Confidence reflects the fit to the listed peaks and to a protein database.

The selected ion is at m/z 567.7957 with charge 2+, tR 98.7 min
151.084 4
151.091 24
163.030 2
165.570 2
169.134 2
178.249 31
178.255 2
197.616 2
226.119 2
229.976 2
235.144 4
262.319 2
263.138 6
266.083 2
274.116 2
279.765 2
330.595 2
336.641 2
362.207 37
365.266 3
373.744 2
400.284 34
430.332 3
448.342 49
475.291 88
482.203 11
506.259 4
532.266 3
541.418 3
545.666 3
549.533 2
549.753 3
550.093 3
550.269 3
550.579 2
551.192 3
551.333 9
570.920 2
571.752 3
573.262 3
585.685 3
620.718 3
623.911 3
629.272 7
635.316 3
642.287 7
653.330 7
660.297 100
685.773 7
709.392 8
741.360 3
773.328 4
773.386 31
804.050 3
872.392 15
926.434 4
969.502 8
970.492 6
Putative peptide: AEPQFSLPVF
Confidence: 99%
PTMs: none
Theoretical neutral mass: 1133.5757 Da
Mass error: +1.0 ppm
Explained intensity: 48%
Cleavages seen: 5 of 9
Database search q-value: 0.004
Taxon: Homo sapiens
Precursor neutral mass: 1133.577 Da
Stretches of unproven order: A1-Q4, P8-V9
What each peak is: 226.12 int. PQ; 362.21 y3; 475.29 y4; 573.26 b5; 642.29 b6-H2O; 660.30 b6; 709.39 y6; 773.39 b7; 969.50 b9

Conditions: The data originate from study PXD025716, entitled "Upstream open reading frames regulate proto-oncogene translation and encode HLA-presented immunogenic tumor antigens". The sample originates from Homo sapiens. Recorded for this sample: material: CD34-enriched hematopoietic progenitor cells from mobilized blood; clinical group: benign (no hematological malignancy); extract: HLA class I peptides (W6/32 immunoaffinity); method: nano-LC-MS/MS, Orbitrap Fusion Lumos, CID, positive. These are peptides measured without any protease digest. Fragment ions were generated by CID.